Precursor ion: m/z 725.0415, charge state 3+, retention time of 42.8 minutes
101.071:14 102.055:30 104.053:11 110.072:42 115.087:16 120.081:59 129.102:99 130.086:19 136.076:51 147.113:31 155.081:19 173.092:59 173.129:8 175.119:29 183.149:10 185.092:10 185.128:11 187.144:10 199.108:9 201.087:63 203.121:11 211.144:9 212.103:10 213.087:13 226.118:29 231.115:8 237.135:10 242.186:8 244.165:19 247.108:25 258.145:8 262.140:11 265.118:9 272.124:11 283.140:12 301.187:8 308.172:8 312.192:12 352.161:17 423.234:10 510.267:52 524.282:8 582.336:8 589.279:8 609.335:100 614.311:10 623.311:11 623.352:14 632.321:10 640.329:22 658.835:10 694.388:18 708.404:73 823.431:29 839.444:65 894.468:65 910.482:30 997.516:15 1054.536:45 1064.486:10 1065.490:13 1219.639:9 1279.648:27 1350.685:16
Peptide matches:
* AEATTLHVAPQGSAMVVSTFR	99%
Modified residues: none; Elemental formula: C94H153N27O30S; Matched intensity: 64%; Observed mass: 2172.103 Da
Ion assignments: immonium Q 101.071, immonium E 102.055, immonium M 104.053, immonium H 110.072, immonium F 120.081, a2 173.092, y1 175.119, b2 201.087, MV-CO internal 203.121, PQ internal 226.118, MV internal 231.115, HV internal 237.135, b3 272.124, PQG internal 283.140, HVA internal 308.172, y3 423.234, y4 510.267, y5 609.335, b13-H2O^2 623.311, b13^2 632.321, y12^2 640.329, b14-H2O^2 658.835, y6 708.404, b8 823.431, y7 839.444, b9 894.468, y8 910.482, y9 997.516, y10 1054.536, y12 1279.648, y13 1350.685

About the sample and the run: Peptides were generated by digestion with trypsin. Acquisition was done on Q Exactive HF-X.